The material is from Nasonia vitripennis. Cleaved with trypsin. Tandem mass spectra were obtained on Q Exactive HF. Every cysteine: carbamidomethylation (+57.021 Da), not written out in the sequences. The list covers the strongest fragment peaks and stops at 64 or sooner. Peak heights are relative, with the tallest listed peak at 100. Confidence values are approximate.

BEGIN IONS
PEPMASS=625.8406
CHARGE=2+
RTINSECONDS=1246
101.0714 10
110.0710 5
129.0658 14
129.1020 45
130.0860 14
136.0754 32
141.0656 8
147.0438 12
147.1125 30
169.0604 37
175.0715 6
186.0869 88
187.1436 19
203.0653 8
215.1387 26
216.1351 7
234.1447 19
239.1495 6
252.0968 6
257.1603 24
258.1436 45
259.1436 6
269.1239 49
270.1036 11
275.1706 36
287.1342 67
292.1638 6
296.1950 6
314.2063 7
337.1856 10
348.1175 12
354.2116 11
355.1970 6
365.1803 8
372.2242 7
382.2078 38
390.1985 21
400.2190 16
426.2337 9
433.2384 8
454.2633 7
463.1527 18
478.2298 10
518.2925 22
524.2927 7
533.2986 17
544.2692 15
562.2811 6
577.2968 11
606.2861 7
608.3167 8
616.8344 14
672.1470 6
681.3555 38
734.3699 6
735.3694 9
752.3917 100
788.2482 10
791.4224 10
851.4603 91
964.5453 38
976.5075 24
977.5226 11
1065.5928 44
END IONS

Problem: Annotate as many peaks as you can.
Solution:
147.1125 → y_1 +K
275.1706 → y_2 +Q
390.1985 → y_3 +D
518.2925 → y_4 +K
681.3555 → y_5 +Y
752.3917 → y_6 +A
851.4603 → y_7 +V
426.2337 → y_7++
964.5453 → y_8 +L
1065.5928 → y_9 +T
533.2986 → y_9++
186.0869 → b_2 +GQ
287.1342 → b_3 +T
400.2190 → b_4 +L
976.5075 → b_9
129.1020 → y_1-H2O
130.0860 → y_1-NH3
257.1603 → y_2-H2O
258.1436 → y_2-NH3
735.3694 → y_6-NH3
524.2927 → y_9-H2O++
169.0604 → b_2-NH3
269.1239 → b_3-H2O
382.2078 → b_4-H2O
544.2692 → b_10-NH3++
372.2242 → a_4
616.8344 → precursor-H2O++
187.1436 → internal-TL-CO
215.1387 → internal-TL
292.1638 → internal-YK
296.1950 → internal-TLV-H2O
314.2063 → internal-TLV
478.2298 → internal-AYKD
101.0714 → imm. Q
136.0754 → imm. Y

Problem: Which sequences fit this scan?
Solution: GQTLVAYKDQK
ID confidence: confident

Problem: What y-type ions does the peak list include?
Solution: y1, y2, y3, y4, y5, y6, y7, y8 and y9.

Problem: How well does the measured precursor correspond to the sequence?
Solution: The calculated m/z is 625.8406, so the error is 0.0 ppm.

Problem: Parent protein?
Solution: Spectrin beta chain (A0A7M7QIP2), residues 2284 to 2294; it is shared, with other genes numbering 7.